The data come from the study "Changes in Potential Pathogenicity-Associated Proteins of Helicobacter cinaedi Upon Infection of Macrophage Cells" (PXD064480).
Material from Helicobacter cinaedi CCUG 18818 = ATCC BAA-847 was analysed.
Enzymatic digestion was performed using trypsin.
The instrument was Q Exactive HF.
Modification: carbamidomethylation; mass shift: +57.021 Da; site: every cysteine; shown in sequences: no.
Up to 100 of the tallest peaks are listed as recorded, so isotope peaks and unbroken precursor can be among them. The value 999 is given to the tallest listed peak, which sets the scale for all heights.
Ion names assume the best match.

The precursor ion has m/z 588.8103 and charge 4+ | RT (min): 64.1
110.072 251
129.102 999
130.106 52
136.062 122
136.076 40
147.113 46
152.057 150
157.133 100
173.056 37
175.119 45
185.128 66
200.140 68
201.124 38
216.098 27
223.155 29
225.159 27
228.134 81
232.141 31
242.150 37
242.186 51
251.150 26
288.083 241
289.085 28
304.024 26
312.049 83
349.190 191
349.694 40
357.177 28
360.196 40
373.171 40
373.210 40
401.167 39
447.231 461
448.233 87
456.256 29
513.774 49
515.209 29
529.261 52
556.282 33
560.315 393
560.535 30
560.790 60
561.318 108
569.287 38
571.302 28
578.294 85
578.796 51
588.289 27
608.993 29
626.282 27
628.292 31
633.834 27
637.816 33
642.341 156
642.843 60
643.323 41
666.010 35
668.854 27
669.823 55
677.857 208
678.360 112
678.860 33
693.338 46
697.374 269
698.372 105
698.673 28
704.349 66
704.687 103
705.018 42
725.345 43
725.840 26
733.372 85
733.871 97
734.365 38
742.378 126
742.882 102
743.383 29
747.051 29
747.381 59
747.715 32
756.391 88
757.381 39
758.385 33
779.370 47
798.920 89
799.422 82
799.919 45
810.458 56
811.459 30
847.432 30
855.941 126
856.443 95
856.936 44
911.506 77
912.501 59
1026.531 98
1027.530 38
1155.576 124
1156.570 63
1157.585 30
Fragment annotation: 175.119 [y1+ +R] | 232.141 [y2+ +G] | 360.196 [y3+ +Q] | 447.231 [y4+ +S] | 560.315 [y5+ +I] | 697.374 [y6+ +H] | 349.190 [y6++] | 810.458 [y7+ +L] | 911.506 [y8+ +T] | 456.256 [y8++] | 1026.531 [y9+ +D] | 513.774 [y9++] | 1155.576 [y10+ +E] | 578.294 [y10++] | 677.857 [y12++ +AK] | 742.378 [y13++ +E] | 798.920 [y14++ +L] | 855.941 [y15++ +N] | 666.010 [y18+++ +GDI] | 704.349 [y19+++ +D] | 747.051 [y20+++ +K] | 560.535 [y20++++] | 242.186 [b2+ +LK] | 529.261 [b5+ +DGD] | 642.341 [b6+ +I] | 756.391 [b7+ +N] | 569.287 [y10-H2O++] | 668.854 [y12-H2O++] | 733.372 [y13-H2O++] | 733.871 [y13-NH3++] | 847.432 [y15-NH3++] | 225.159 [b2-NH3+] | 173.056 [internal DG] | 200.140 [internal AK] | 201.124 [internal IS] | 216.098 [internal SQ] | 223.155 [internal LH-CO] | 228.134 [internal IN] | 251.150 [internal LH] | 288.083 [internal DGD] | 357.177 [internal NLE] | 373.171 [internal KED] | 401.167 [internal DGDI] | 110.072 [imm(H)] | 289.085 [internal DGD isotope] | 349.694 [y6++ isotope] | 448.233 [y4+ isotope] | 560.790 [y20++++ isotope] | 561.318 [y5+ isotope] | 578.796 [y10++ isotope] | 678.360 [y12++ isotope] | 678.860 [y12++ 2nd isotope] | 698.372 [y6+ isotope] | 704.687 [y19+++ isotope] | 705.018 [y19+++ 2nd isotope] | 742.882 [y13++ isotope] | 743.383 [y13++ 2nd isotope] | 747.381 [y20+++ isotope] | 747.715 [y20+++ 2nd isotope] | 799.422 [y14++ isotope] | 799.919 [y14++ 2nd isotope] | 811.459 [y7+ isotope] | 856.443 [y15++ isotope] | 1027.530 [y9+ isotope] | 1156.570 [y10+ isotope]
Top candidate: LKDGDINLEAKEDTLHISQGR
Confidence: near certain, 99%
Other candidates: none in contention
Mods: none
Theoretical neutral mass: 2351.2081 Da
Precursor mass error: +1.7 ppm
Bond coverage: 18 of 20
Observed mass: 2351.212 Da
Stretches of unproven order: G4-D5, A10-K11